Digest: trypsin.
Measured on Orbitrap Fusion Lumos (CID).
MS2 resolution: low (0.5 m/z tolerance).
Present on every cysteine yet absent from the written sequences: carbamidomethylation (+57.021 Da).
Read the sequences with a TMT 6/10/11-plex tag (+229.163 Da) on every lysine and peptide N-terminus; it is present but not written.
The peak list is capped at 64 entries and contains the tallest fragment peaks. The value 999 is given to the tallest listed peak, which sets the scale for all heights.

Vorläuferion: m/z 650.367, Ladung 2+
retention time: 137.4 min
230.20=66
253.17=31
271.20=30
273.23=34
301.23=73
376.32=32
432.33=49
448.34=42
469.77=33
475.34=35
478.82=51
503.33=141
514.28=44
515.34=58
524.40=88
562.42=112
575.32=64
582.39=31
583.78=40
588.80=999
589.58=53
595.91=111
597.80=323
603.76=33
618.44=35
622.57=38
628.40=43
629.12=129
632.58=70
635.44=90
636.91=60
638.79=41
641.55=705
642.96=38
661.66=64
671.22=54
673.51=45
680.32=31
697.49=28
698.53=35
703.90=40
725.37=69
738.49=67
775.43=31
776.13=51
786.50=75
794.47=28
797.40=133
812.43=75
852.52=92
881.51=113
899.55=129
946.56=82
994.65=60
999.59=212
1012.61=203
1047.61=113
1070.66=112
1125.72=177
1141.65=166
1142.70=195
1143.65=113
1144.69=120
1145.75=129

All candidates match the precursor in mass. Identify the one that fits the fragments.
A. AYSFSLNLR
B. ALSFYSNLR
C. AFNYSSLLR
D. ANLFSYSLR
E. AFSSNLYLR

Option C: AFNYSSLLR. Matches among the b and y ions: 6 for A, 4 for B, 12 for C, 4 for D and 7 for E.

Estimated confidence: 0.99
Peaks accounted for: 271.20 is y2-17; 273.23 is a1; 301.23 is b1; 448.34 is b2; 562.42 is b3; 641.55 is prec-18^2; 697.49 is a4; 725.37 is b4; 738.49 is y6; 794.47 is b5-18; 812.43 is b5; 852.52 is y7; 881.51 is b6-18; 899.55 is b6; 994.65 is b7-18; 999.59 is y8; 1012.61 is b7; 1125.72 is b8